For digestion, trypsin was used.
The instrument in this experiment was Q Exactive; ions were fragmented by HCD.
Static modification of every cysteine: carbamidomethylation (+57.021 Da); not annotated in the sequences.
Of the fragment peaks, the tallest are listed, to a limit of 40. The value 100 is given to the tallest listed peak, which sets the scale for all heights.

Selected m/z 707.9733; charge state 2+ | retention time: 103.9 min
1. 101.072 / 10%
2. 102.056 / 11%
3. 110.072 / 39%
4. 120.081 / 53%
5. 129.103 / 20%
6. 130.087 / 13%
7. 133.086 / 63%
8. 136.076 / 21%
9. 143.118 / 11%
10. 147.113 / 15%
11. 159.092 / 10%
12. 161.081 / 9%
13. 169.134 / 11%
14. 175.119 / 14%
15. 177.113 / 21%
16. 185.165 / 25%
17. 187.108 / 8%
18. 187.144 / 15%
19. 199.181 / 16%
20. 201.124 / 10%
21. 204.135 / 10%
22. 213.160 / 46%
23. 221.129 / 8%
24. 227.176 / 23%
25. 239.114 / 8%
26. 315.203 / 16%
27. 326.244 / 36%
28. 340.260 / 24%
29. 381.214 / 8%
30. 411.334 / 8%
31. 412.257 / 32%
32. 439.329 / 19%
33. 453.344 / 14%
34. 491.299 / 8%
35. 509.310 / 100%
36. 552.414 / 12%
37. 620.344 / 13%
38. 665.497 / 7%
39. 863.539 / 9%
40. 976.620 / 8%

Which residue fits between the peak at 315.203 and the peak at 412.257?
Spacing 97.054 -> proline (P), residue mass 97.053.

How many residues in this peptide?
13 residues long.

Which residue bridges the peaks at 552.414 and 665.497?
The residue matching the gap of 113.083 is leucine or isoleucine (L/I), residue mass 113.084.

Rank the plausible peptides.
VLLLLLLQPPPAK
Est. probability: 0.99
Other candidates: n/a

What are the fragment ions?
mz,ion
101.072,immonium Q
129.103,y1-H2O
130.087,y1-NH3
147.113,y1
185.165,a2
199.181,int. LL-CO
201.124,y2-NH3
213.160,b2
227.176,int. LL
315.203,y3
326.244,b3
340.260,int. LLL
411.334,a4
412.257,y4
439.329,b4
453.344,int. LLLL
509.310,y5
552.414,b5
620.344,y6-NH3
665.497,b6
863.539,y8
976.620,y9

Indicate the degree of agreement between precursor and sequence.
Error -0.2 ppm vs. calculated m/z 707.9734.